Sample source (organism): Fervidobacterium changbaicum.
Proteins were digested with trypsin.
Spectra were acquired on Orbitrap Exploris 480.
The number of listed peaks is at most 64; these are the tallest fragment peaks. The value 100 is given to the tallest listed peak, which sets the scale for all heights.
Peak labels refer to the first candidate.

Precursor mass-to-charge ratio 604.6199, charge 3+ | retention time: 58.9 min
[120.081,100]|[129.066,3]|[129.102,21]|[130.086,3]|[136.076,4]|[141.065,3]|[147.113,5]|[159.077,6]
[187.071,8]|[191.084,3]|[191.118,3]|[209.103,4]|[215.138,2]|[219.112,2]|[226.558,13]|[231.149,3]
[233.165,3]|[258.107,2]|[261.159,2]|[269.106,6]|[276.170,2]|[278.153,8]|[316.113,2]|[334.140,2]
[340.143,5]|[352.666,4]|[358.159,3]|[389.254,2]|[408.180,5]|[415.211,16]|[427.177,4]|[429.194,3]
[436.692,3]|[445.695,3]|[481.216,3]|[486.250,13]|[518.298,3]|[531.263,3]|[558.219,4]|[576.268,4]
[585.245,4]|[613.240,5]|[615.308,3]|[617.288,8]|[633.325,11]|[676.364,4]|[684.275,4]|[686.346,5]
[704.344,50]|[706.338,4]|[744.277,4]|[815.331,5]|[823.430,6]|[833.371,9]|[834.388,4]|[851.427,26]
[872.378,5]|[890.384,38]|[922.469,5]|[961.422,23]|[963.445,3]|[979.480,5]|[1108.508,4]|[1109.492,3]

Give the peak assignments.
y1 at 147.113, y2 at 278.153, y3 at 415.211, y4 at 486.250, y5 at 617.288, y6^2 at 352.666, y7 at 833.371, y8 at 890.384, y8^2 at 445.695, y9 at 961.422, y9^2 at 481.216, b2 at 276.170, b3 at 389.254, b4 at 518.298, b5 at 633.325, b7 at 851.427, b8 at 922.469, b9 at 979.480, y1-H2O at 129.102, y1-NH3 at 130.086, y7-H2O^2 at 408.180, y8-H2O at 872.378, y8-H2O^2 at 436.692, b5-H2O at 615.308, b6-H2O at 686.346, a7 at 823.430, int(AG) at 129.066, int(DA-CO) at 159.077, int(DA) at 187.071, int(AF-CO) at 191.118, int(AH) at 209.103, int(AF) at 219.112, int(FL-CO) at 233.165, int(AGE) at 258.107, int(FL) at 261.159, int(HM) at 269.106, int(EDA) at 316.113, int(DAF) at 334.140, int(MAH) at 340.143, int(LED) at 358.159, int(SMAH) at 427.177, int(LEDA) at 429.194, immonium F at 120.081

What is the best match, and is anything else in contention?
KFLEDAFAGESMAHMK (confident, 99%)

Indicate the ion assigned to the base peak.
mz=120.081; ion=immonium F; description=the immonium ion of phenylalanine

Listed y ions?
y1, y2, y3, y4, y5, y6, y7, y8 and y9.

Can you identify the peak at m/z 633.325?
The peak at m/z 633.325 belongs to b5, i.e. the first 5 residues (KFLED), charge 1+.